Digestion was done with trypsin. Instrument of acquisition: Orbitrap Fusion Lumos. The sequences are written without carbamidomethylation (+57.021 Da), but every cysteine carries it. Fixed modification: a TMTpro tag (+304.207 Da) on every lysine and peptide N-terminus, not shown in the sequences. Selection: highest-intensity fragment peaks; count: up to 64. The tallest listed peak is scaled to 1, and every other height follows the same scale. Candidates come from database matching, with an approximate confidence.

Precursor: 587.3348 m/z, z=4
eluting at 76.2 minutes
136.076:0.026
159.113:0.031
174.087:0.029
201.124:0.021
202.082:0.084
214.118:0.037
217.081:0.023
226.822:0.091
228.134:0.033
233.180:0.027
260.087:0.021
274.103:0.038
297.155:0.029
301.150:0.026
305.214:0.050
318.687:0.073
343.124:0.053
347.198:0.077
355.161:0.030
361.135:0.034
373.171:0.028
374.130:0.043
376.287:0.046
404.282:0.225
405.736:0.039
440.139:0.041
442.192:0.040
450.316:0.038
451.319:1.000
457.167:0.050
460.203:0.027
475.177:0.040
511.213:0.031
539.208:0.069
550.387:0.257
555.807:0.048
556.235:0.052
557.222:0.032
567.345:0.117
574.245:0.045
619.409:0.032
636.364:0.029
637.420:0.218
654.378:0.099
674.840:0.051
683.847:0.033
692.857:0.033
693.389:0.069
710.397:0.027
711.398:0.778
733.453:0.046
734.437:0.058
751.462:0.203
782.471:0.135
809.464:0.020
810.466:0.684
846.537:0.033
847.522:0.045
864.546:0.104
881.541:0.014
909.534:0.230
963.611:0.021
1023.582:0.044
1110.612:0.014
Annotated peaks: y1 +K (451.319); y2 +V (550.387); y3 +S (637.420); y4 +N (751.462); y5 +L (864.546); y6 +V (963.611); b1 +V (404.282); b2 +Y (567.345); b3 +S (654.378); b4 +G (711.398); b5 +V (810.466); b6 +V (909.534); b7 +N (1023.582); b8 +S (1110.612); y3-H2O (619.409); y4-H2O (733.453); y4-NH3 (734.437); y5-H2O (846.537); y5-NH3 (847.522); y11-H2O++ (710.397); y13-H2O++ (809.464); b3-H2O (636.364); b4-H2O (693.389); a1 (376.287); a5 (782.471); a6 (881.541); internal NS-CO (174.087); internal TV (201.124); internal NS (202.082); internal VN (214.118); internal DT (217.081); internal LN (228.134); internal SGD (260.087); internal GDT (274.103); internal VNS (301.150); internal SGDT (361.135); internal GDTV (373.171); internal NSGD (374.130); immonium Y (136.076); tag ion (305.214)
Peptide: VYSGVVNSGDTVLNSVK 99%
Mods: only the fixed ones
Explained intensity: 82%
Bond coverage: 14 of 16
Precursor neutral mass: 2345.310 Da
Residues whose order the peaks leave open: G9-T11